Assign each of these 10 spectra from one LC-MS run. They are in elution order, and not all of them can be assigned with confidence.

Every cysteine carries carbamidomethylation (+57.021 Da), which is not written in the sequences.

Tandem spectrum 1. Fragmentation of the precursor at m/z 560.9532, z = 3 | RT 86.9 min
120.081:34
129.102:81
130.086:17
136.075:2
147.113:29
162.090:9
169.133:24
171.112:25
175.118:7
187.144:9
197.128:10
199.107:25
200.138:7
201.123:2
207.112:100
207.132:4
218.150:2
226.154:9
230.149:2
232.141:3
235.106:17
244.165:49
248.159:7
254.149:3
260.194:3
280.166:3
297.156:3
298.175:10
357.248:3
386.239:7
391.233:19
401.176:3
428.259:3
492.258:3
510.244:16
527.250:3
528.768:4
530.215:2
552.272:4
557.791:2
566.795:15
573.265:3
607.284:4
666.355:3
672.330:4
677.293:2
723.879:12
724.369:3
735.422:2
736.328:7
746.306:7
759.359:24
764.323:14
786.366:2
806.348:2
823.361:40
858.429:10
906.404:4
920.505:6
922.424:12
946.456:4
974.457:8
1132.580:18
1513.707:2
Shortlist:
1) SFDAKPN[Deamidated]GQSTTVVTK | 85%
Identified fragments: 120.081 imm(F) | 129.102 y1-H2O | 130.086 y1-NH3 | 147.113 y1 | 207.112 a2 | 230.149 y2-H2O | 235.106 b2 | 248.159 y2 | 401.176 b8-NH3^2 | 557.791 y11-H2O^2 | 566.795 y11^2 | 666.355 y13^2 | 723.879 y14^2 | 735.422 y7 | 759.359 b15-NH3^2 | 920.505 y9 | 1132.580 y11

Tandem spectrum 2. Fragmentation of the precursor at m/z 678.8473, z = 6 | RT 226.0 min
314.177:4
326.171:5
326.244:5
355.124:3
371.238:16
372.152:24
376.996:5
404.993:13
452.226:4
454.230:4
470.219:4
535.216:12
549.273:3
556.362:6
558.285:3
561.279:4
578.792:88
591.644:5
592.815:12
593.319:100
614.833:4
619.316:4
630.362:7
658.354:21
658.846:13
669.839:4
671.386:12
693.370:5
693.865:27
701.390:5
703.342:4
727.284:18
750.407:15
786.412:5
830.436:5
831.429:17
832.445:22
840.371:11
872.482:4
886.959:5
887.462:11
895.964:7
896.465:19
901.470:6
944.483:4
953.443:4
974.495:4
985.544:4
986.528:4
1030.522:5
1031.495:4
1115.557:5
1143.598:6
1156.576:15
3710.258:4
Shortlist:
1) QGENKEGMIKLILSYYPPSGSPVQQHAVPNPTQTSNR via the M+2 peak | 30%
Identified fragments: 549.273 b10-H2O^2 | 558.285 b10^2 | 592.815 y11^2 | 593.319 y11^2 iso1 | 614.833 b11^2 | 830.436 b23^3 | 887.462 y16^2 | 974.495 b17-NH3^2 | 1115.557 b10

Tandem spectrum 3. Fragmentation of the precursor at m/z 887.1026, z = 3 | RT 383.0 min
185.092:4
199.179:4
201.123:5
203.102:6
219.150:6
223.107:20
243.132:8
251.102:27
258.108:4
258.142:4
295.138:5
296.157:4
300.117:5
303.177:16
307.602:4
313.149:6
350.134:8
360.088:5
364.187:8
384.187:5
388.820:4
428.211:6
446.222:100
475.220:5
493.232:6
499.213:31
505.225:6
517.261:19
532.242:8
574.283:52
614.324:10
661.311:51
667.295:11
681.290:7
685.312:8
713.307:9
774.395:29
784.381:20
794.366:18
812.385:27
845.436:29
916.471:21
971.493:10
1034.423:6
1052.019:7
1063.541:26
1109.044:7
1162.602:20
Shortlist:
1) SYIEGYVPSQADSVVFAALSGAPSDK via the M+1 peak | 99%
Identified fragments: 185.092 internal PS | 201.123 internal LS | 223.107 a2 | 243.132 internal IE | 251.102 b2 | 258.142 internal LSG | 295.138 internal PSQ-H2O | 300.117 internal PSD | 313.149 internal PSQ | 350.134 internal EGY | 364.187 b3 | 384.187 internal PSQA | 428.211 y4-H2O | 446.222 y4 | 475.220 b4-H2O | 493.232 b4 | 499.213 internal PSQAD | 517.261 y5 | 532.242 b5-H2O | 574.283 y6 | 661.311 y7 | 713.307 b6 | 774.395 y8 | 784.381 a7 | 794.366 b7-H2O | 812.385 b7 | 845.436 y9 | 916.471 y10 | 1063.541 y11 | 1162.602 y12

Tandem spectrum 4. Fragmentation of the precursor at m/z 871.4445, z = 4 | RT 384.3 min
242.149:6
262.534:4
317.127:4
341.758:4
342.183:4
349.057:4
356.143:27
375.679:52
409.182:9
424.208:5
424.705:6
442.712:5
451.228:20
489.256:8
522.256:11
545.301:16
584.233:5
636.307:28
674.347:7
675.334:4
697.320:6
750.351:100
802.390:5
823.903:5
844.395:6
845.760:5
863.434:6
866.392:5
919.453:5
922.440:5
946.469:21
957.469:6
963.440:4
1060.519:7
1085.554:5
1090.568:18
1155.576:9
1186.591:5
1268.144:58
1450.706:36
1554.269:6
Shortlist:
1) HAAELNNPVPEEPMIFLKPTSSYIQEGEAIR via the M+2 peak | 90%
Identified fragments: 242.149 internal IQ | 342.183 internal PMI | 356.143 internal PEE | 375.679 b7^2 | 409.182 b4 | 424.208 b8^2 | 545.301 y5 | 584.233 internal PEEPM | 636.307 b6 | 674.347 y6 | 697.320 internal PEEPMI | 750.351 b7 | 802.390 y7 | 845.760 y22^3 | 946.469 b9 | 1090.568 y19^2 | 1268.144 y22^2 | 1450.706 y13

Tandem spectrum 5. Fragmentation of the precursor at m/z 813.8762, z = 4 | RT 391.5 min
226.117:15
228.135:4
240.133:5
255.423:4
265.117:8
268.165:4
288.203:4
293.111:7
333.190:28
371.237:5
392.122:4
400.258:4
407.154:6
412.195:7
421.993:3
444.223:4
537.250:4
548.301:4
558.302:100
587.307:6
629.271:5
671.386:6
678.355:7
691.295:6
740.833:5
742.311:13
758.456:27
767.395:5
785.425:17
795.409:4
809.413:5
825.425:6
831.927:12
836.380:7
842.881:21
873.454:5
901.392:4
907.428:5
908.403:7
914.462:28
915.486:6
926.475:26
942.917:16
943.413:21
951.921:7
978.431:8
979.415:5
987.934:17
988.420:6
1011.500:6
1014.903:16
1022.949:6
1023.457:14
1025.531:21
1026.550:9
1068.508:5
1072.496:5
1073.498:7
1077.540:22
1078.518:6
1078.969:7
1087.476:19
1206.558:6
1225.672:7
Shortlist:
1) EKHLSDEEFHEVFGMSAAEYENLPQWK via the M+2 peak | 99%
Identified fragments: 226.117 internal PQ | 228.135 internal NL | 240.133 b2-H2O | 265.117 internal EY-CO | 293.111 internal EY | 333.190 y2 | 407.154 internal YEN | 412.195 internal PQW | 444.223 y3-NH3 | 558.302 y4 | 671.386 y5 | 691.295 b11^2 | 740.833 b12^2 | 785.425 y6 | 842.881 b14^2 | 908.403 b15^2 | 914.462 y7 | 942.917 b16-H2O^2 | 943.413 b16-NH3^2 | 951.921 b16^2 | 978.431 b17-H2O^2 | 1022.949 b18^2 | 1023.457 b18^2 iso1 | 1068.508 y18^2 | 1077.540 y8 | 1078.969 b19-NH3^2 | 1087.476 b19^2 | 1206.558 y9

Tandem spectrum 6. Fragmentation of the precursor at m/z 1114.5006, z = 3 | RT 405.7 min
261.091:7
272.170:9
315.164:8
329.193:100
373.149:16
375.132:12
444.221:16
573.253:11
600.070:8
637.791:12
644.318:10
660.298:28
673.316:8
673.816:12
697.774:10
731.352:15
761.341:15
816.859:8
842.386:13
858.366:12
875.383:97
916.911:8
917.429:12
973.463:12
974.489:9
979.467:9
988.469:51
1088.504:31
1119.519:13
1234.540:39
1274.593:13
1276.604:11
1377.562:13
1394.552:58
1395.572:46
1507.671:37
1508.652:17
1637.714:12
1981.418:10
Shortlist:
1) ATDDKLSEIDWALNMEICDMINTSEDGPR via the M+2 peak | 99%
Identified fragments: 261.091 internal ME | 272.170 y2 | 329.193 y3 | 373.149 internal DWA | 375.132 internal NME | 444.221 y4 | 573.253 y5 | 637.791 b11^2 | 644.318 b6 | 660.298 y6 | 673.316 b12^2 | 673.816 b12^2 iso1 | 697.774 y12^2 | 731.352 b7 | 761.341 y7 | 842.386 b8-H2O | 858.366 y8-NH3 | 875.383 y8 | 916.911 b16^2 | 973.463 b17^2 | 988.469 y9 | 1088.504 b10 | 1119.519 y10 | 1234.540 y11 | 1274.593 b11 | 1377.562 y12-NH3 | 1394.552 y12 | 1507.671 y13

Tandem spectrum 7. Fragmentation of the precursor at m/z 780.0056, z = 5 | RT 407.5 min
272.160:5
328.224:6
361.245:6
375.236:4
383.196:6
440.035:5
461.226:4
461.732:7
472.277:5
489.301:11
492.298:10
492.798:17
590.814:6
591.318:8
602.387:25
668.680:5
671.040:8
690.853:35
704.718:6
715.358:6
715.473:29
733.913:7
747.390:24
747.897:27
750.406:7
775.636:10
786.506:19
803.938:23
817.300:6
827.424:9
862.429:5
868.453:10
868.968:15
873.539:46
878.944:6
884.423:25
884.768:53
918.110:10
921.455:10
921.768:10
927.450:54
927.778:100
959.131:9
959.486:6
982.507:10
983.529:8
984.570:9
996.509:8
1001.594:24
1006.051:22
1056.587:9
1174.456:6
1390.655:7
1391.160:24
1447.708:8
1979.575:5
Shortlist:
1) RIFQNIGVHDAEILELDERDDGDEIQSALLQLTK via the M+2 peak | 90%
Identified fragments: 272.160 internal SAL | 361.245 y3 | 472.277 y4-NH3 | 489.301 y4 | 492.298 y9-H2O^2 | 492.798 y9-NH3^2 | 590.814 b10^2 | 591.318 b10^2 iso1 | 602.387 y5 | 690.853 b12^2 | 715.473 y6 | 747.390 b13^2 | 747.897 b13^2 iso1 | 750.406 b19^3 | 786.506 y7 | 803.938 b14^2 | 868.453 b15^2 | 873.539 y8 | 884.423 b23^3 | 927.450 b24^3 | 927.778 b24^3 iso1 | 982.507 b17^2 | 984.570 y9-NH3 | 1001.594 y9 | 1390.655 b24^2 | 1391.160 b24^2 iso1

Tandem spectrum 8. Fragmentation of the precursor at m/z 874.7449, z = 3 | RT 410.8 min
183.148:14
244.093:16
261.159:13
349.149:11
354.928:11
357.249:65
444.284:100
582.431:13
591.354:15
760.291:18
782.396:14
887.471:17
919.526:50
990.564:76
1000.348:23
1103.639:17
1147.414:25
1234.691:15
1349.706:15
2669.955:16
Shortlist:
1) EHSNCEDQFLEEIASQLFSPLK via the M+1 peak | 90%
Identified fragments: 244.093 internal DQ | 261.159 internal FL | 357.249 y3 | 444.284 y4 | 591.354 y5 | 919.526 y8 | 990.564 y9 | 1000.348 b8 | 1103.639 y10 | 1147.414 b9

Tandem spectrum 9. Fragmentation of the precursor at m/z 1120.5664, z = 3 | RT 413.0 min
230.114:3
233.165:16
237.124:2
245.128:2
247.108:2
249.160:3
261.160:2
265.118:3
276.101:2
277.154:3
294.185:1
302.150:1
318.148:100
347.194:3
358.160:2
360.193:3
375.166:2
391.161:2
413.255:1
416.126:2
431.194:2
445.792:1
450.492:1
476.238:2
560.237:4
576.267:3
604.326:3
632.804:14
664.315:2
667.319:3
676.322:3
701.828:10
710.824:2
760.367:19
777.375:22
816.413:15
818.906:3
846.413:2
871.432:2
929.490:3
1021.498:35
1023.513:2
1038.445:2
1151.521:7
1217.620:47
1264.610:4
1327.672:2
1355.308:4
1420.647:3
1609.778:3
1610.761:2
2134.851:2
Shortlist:
1) YTGSTGNIDELLSSVVIYTQPVPFPGFEEAK via the M+1 peak | 90%
Identified fragments: 237.124 a2 | 247.108 b2-H2O | 265.118 b2 | 302.150 internal FPG | 347.194 y3 | 358.160 internal IDE | 391.161 b4-H2O | 431.194 internal PGFE | 476.238 y4 | 560.237 internal PGFEE | 777.375 y7 | 1021.498 y9 | 1038.445 b10 | 1151.521 b11 | 1217.620 y11 | 1264.610 b12 | 1327.672 y12-H2O | 1420.647 b14-H2O | 1609.778 y14

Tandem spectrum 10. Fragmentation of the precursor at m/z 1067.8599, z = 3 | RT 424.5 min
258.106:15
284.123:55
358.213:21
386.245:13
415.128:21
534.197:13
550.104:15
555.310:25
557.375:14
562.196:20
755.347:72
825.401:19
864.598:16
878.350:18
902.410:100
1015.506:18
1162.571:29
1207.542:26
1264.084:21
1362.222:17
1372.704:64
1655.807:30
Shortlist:
1) ALEQILN[Deamidated]GFESDNLPDAPLFIFGDFNFR via the M+1 peak | 70%
2) ALEQILNGFESDN[Deamidated]LPDAPLFIFGDFNFR via the M+1 peak | 10%
3) ALEQILNGFESDNLPDAPLFIFGDFNFR via the M+2 peak | 5%
A deamidated peptide is hard to tell from a heavier isotope of the unmodified one.
Identified fragments for the leading candidate: 258.106 internal EQ | 284.123 internal PDA | 358.213 internal PLF | 555.310 b5 | 755.347 y6 | 902.410 y7 | 1015.506 y8 | 1162.571 y9 | 1372.704 y11 | 1655.807 y14

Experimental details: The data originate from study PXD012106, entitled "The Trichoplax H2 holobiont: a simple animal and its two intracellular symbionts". The sample was prepared from Trichoplax sp. H2. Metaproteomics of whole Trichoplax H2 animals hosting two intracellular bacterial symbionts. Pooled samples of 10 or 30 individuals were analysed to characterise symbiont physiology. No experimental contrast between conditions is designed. Experimental condition: material: whole animals. Enzyme used for proteolysis: trypsin. MS instrument: Q Exactive | fragmentation: HCD.